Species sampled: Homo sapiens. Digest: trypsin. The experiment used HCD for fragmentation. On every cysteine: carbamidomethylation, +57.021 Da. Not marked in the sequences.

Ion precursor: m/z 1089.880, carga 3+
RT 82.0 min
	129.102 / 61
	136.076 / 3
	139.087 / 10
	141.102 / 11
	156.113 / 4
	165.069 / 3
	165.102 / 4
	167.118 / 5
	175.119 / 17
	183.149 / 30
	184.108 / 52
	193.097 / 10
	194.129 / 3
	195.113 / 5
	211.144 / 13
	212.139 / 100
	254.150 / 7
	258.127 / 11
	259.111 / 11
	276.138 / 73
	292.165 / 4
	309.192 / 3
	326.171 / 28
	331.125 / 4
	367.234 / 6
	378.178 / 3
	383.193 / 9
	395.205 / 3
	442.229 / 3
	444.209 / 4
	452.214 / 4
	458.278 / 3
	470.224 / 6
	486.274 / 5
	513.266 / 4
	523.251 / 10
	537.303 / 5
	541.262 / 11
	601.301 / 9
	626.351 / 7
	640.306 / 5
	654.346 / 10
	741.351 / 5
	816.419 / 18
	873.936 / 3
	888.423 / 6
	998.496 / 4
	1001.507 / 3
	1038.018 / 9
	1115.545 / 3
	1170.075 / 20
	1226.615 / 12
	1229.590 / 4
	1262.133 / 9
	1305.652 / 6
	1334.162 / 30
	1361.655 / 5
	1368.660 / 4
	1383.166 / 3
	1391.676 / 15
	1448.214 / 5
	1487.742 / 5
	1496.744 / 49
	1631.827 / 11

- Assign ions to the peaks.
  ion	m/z
y1 +R	175.119
y3 +GY	395.205
y6 +SSA	640.306
y7 +T	741.351
y8 +F	888.423
y9 +L	1001.507
y10 +N	1115.545
y11 +N	1229.590
y14 +FVR	1631.827
y14(2+)	816.419
y15(2+) +D	873.936
y19(2+)	1038.018
y21(2+) +YT	1170.075
y22(2+) +L	1226.615
y23(2+) +A	1262.133
y24(2+) +S	1305.652
y25(2+) +G	1334.162
y26(2+) +D	1391.676
y27(2+) +L	1448.214
y28(2+) +P	1496.744
b2 +M[Oxidation]K	276.138
b4 +PL	486.274
b5 +D	601.301
y3-NH3	378.178
y12-NH3	1368.660
y26-NH3(2+)	1383.166
y28-H2O(2+)	1487.742
b2-CH4SO	212.139
b2-H2O	258.127
b2-NH3	259.111
b3-CH4SO	309.192
b5-CH4SO	537.303
a4	458.278
PL-CO internal	183.149
PL internal	211.144
PLD internal	326.171
DGSA internal	331.125
PLDG internal	383.193
PLDGS internal	470.224
PLDGSA internal	541.262
immonium Y	136.076

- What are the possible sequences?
  M[Oxidation]KPLDGSALYTGSALDFVRNNLFTSSAGYR 99%